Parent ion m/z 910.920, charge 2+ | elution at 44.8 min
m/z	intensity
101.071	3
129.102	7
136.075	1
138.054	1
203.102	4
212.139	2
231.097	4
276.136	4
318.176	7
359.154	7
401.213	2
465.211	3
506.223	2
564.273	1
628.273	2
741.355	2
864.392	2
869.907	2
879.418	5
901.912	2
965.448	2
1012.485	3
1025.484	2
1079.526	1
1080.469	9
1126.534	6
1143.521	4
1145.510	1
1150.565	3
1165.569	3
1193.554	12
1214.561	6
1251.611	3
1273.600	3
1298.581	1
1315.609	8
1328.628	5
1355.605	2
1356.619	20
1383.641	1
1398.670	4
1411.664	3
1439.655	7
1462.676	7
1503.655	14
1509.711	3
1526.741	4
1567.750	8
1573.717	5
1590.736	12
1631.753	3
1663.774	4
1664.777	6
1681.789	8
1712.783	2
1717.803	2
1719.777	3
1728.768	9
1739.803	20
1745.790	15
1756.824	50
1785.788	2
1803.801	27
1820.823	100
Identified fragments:
318.176 → y3 +KNG
465.211 → y4 +M[+15.9949]
628.273 → y5 +Y
741.355 → y6 +L
1012.485 → y8 +RD
1143.521 → y9 +M
1214.561 → y10 +A
1315.609 → y11 +T
1462.676 → y12 +F
1590.736 → y13 +Q
1719.777 → y14 +E
231.097 → b2 +TE
359.154 → b3 +Q
506.223 → b4 +F
965.448 → b8
1080.469 → b9 +D
1193.554 → b10 +L
1356.619 → b11 +Y
1503.655 → b12 +M[+15.9949]
1631.753 → b13 +K
1745.790 → b14 +N
401.213 → y4-CH4SO
564.273 → y5-CH4SO
1079.526 → y9-CH4SO
1150.565 → y10-CH4SO
1251.611 → y11-CH4SO
1298.581 → y11-NH3
1398.670 → y12-CH4SO
1526.741 → y13-CH4SO
1573.717 → y13-NH3
1439.655 → b12-CH4SO
1567.750 → b13-CH4SO
1681.789 → b14-CH4SO
1728.768 → b14-NH3
864.392 → b14-H2O 2+
203.102 → a2
1165.569 → a10
1328.628 → a11
1717.803 → a14
901.912 → parent-H2O 2+
1820.823 → parent
101.071 → Imm-Q
136.075 → Imm-Y
Call: TEQFTAMRDLYM[+15.9949]KNG, 99%
PTMs: oxidation on M12; Theoretical neutral mass: 1819.8233 Da; Backbone bonds with an ion: 14 of 14; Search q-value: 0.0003

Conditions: Origin (species): Bos taurus. Undigested sample; no protease applied.